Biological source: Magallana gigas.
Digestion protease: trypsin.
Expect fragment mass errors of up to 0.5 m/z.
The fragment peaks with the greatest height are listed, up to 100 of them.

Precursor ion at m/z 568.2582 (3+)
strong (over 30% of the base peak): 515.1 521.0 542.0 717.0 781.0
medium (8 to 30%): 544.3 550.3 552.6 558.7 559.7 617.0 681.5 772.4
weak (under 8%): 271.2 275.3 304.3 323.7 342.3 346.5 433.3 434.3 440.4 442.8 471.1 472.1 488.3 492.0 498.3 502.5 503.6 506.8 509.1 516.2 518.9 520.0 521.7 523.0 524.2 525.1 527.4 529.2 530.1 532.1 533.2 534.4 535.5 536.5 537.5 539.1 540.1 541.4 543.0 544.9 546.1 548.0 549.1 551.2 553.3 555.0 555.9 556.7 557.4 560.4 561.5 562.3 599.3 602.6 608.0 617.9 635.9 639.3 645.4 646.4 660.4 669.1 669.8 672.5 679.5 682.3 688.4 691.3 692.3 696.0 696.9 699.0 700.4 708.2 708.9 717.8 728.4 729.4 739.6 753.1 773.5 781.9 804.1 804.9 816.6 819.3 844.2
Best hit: AAQAEQERQEEEER
Match confidence: 99%
Molecular formula: C66H107N23O30
Monoisotopic mass: 1701.7554 Da
Mass error: -1.6 ppm
Cleavages seen: 8 of 13
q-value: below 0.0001
Observed mass: 1701.753 Da
Residues the ladder does not order: R8-E11, E13-R14
Fragment annotation: 271.2 [b3] | 304.3 [y2] | 342.3 [b4] | 433.3 [y3] | 471.1 [b5] | 472.1 [b5 isotope] | 488.3 [y7²⁺] | 521.0 [y12³⁺] | 552.6 [y8²⁺] | 599.3 [b6] | 617.0 [y9²⁺] | 681.5 [y10²⁺] | 717.0 [y11²⁺] | 781.0 [y12²⁺]